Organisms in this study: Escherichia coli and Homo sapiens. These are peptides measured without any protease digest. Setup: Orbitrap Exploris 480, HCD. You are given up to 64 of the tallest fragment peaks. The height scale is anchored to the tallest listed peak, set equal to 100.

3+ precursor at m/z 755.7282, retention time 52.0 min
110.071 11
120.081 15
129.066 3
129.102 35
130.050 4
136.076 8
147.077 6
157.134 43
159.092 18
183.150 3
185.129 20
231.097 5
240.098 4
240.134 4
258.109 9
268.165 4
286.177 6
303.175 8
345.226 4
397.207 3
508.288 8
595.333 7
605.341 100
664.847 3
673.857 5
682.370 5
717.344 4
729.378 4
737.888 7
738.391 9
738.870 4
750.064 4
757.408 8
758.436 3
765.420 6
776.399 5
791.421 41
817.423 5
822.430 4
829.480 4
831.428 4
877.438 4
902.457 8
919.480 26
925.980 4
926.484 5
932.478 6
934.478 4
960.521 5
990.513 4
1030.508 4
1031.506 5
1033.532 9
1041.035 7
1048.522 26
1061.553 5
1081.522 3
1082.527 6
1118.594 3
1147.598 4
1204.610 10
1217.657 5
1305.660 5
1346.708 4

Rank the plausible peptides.
ALTEKSKAMTGVEQWPYRAV
Probability correct: 99%

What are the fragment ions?
136.076 imm(Y) | 157.134 a2+ | 159.092 imm(W) | 185.129 b2+ | 231.097 int TE | 240.098 int EQ-H2O | 258.109 int EQ | 268.165 b3-H2O+ | 286.177 b3+ | 303.175 y5++ | 345.226 y3+ | 397.207 b4-H2O+ | 508.288 y4+ | 605.341 y5+ | 664.847 b13-H2O++ | 673.857 b13++ | 729.378 b14-NH3++ | 737.888 b14++ | 738.391 b14++ M+1 | 758.436 b7+ | 791.421 y6+ | 829.480 b8+ | 902.457 y7-NH3+ | 919.480 y7+ | 925.980 y16++ | 926.484 y16++ M+1 | 960.521 b9+ | 990.513 y17++ | 1030.508 y8-H2O+ | 1031.506 y8-NH3+ | 1041.035 y18++ | 1048.522 y8+ | 1118.594 b11+ | 1147.598 y9+ | 1204.610 y10+ | 1217.657 b12+ | 1305.660 y11+ | 1346.708 b13+